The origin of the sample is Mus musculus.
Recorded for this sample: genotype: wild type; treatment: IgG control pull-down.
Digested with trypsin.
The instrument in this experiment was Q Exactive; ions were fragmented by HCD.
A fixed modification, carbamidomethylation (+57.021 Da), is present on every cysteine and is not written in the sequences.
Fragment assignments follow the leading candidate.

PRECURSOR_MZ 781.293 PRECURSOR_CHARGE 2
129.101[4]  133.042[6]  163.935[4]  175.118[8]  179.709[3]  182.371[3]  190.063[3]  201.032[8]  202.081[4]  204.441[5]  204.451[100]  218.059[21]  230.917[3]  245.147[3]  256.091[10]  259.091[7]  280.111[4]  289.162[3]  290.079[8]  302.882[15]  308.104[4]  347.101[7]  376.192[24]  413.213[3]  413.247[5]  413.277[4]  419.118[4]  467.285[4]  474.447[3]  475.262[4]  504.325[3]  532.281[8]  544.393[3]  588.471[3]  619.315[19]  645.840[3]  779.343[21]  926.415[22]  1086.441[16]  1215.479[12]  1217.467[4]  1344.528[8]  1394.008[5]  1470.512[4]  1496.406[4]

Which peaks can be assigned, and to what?
175.118 = y1 | 289.162 = y2 | 376.192 = y3 | 475.262 = y4 | 532.281 = y5 | 619.315 = y6 | 779.343 = y7 | 926.415 = y8 | 1086.441 = y9 | 1215.479 = y10 | 1344.528 = y11 | 218.059 = b2 | 347.101 = b3 | 190.063 = a2 | 202.081 = internal-SN | 259.091 = internal-EE | 280.111 = internal-CF-CO | 290.079 = internal-CE | 308.104 = internal-CF | 419.118 = internal-CEE | 133.042 = immonium C(cam)

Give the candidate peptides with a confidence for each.
GCEECFCSGVSNR
Conf.: 0.99

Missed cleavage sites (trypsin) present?
No missed sites.

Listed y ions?
y1, y2, y3, y4, y5, y6, y7, y8, y9, y10 and y11.